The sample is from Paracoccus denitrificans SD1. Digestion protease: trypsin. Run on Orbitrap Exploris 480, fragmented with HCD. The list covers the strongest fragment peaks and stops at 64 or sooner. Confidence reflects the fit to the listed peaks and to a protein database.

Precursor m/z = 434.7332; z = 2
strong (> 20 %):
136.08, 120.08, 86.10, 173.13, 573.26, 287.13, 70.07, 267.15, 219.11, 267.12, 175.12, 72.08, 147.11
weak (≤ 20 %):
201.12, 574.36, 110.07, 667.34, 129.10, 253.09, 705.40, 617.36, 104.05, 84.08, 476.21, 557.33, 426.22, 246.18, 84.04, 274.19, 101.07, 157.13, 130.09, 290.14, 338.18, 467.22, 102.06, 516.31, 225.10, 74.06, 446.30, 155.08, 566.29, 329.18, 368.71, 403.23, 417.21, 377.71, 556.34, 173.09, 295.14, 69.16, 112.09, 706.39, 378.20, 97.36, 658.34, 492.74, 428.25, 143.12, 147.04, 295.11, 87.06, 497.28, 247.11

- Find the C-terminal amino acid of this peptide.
  Lysine, symbol K.

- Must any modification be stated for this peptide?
  None.

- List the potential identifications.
  1. YMQSLVK: almost certain, 99%

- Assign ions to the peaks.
  72.08 Imm-V
84.04 Imm-Q-NH3
84.08 Imm-K-NH3
86.10 Imm-L/I
101.07 Imm-Q
104.05 Imm-M
129.10 y(1)-H2O
130.09 y(1)-NH3
136.08 Imm-Y
147.11 y(1)
246.18 y(2)
267.12 a(2)
295.11 b(2)
329.18 QSL internal
426.22 precursor-NH3^2+
428.25 QSLV internal
446.30 y(4)
557.33 y(5)-NH3
574.36 y(5)
705.40 y(6)

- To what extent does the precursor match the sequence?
  The error is -0.7 ppm relative to the theoretical m/z of 434.7335.